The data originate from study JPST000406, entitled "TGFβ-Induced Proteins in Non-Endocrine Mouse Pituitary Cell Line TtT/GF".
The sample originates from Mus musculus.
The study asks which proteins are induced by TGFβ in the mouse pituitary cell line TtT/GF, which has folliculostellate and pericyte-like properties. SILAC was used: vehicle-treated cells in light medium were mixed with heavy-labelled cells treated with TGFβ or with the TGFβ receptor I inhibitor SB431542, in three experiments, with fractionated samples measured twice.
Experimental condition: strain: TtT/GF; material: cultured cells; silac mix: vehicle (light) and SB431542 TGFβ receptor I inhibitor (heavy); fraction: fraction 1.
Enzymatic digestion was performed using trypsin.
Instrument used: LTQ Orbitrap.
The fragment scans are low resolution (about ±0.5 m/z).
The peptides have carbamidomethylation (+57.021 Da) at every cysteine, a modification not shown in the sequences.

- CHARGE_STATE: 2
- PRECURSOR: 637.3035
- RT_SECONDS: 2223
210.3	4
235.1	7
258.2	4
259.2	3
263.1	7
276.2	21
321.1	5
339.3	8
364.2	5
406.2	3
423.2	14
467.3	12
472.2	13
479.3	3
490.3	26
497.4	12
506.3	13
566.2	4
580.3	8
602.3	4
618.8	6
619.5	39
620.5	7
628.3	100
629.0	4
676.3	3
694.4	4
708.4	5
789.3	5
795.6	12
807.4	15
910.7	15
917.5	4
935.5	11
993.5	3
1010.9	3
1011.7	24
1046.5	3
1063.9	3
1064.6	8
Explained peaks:
* 210.3 = y2
* 339.3 = y3
* 467.3 = y4
* 708.4 = y6
* 795.6 = y7
* 910.7 = y8
* 1011.7 = y9
* 506.3 = y9^2
* 263.1 = b2
* 364.2 = b3
* 479.3 = b4
* 566.2 = b5
* 694.4 = b6
* 807.4 = b7
* 935.5 = b8
* 1064.6 = b9
* 993.5 = y9-18
* 497.4 = y9-18^2
* 676.3 = b6-18
* 917.5 = b8-18
* 1046.5 = b9-18
* 235.1 = a2
* 628.3 = precursor-18^2
Peptide candidates:
* DFTDSQLQEGK(+6.02) (0.99)
Mods: a heavy SILAC label on K11; Error: -0.4 ppm; Matched intensity: 63%; Cleavages seen: 8 of 10; Species: Mus musculus; Residues whose order the peaks leave open: D1-F2, G10-K11